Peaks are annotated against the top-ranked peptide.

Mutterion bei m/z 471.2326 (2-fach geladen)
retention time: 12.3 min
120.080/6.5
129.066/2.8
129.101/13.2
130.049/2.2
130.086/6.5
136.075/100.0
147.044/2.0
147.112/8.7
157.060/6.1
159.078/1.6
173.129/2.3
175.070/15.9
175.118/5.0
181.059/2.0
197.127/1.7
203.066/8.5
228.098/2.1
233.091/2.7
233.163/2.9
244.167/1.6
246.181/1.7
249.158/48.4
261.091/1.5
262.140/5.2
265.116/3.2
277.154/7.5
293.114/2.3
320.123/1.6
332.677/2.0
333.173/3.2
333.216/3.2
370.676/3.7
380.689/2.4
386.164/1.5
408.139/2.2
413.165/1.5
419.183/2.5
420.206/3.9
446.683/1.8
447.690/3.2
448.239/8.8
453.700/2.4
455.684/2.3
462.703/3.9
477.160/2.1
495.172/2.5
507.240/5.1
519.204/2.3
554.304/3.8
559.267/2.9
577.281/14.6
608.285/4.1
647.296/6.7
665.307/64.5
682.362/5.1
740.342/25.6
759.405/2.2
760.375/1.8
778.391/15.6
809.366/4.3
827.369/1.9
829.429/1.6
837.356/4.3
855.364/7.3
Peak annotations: 129.10 [y1-H2O], 130.09 [y1-NH3], 136.08 [immonium Y], 147.11 [y1], 157.06 [internal SS-H2O], 159.08 [internal GT], 175.07 [internal SS], 249.16 [a2], 262.14 [y2], 277.15 [b2], 333.17 [y3], 380.69 [y8-H2O++], 420.21 [y4], 507.24 [y5], 608.29 [y6], 647.30 [y7-H2O], 665.31 [y7], 760.38 [y8-H2O], 778.39 [y8]
Interpretation: YLGTSSADK - almost certain
Mods: none
Formula: C40H64N10O16
Monoisotopic mass: 940.4502 Da
Error: +0.5 ppm
Intensity explained: 65%
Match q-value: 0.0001
Species: Caenorhabditis elegans
Observed mass: 940.451 Da
Order not shown by the fragments: none

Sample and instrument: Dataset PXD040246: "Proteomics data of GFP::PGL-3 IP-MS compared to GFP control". Derived from Caenorhabditis elegans. Recorded for this sample: material: embryos; treatment: heat stress (26 °C); extract: GFP-Trap immunoprecipitation. Digest: trypsin. MS2 spectra: HCD, acquired on Orbitrap Exploris 480.